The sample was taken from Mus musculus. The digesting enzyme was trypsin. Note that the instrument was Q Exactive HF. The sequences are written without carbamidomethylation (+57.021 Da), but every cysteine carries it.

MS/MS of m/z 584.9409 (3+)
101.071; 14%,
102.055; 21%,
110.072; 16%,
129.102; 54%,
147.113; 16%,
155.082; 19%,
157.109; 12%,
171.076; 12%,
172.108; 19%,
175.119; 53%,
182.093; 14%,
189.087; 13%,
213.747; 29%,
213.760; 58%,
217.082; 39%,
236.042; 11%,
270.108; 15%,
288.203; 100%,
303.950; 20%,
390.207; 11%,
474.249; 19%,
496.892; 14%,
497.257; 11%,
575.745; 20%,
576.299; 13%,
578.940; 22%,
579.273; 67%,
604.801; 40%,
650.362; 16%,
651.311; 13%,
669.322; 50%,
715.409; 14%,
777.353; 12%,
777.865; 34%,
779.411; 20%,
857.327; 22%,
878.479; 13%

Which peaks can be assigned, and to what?
579.273  precursor-NH3^3
129.102  y1-H2O
669.322  y11^2
604.801  y10^2
857.327  b8-H2O
578.940  precursor-H2O^3
102.055  imm(E)
779.411  y6
172.108  a2
650.362  y5
147.113  y1
270.108  b3-NH3
715.409  y6-CH4SO
182.093  b2-H2O
101.071  a1
878.479  y7
777.353  y13^2
390.207  y6^2
497.257  y8^2

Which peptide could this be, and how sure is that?
* QASEENTDVETVM[Oxidation]RK (near certain)

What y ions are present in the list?
y1, y5, y6, y7, y8, y10, y11 and y13.

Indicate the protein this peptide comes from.
Supervillin (Svil, Q8K4L3), residues 995 to 1009.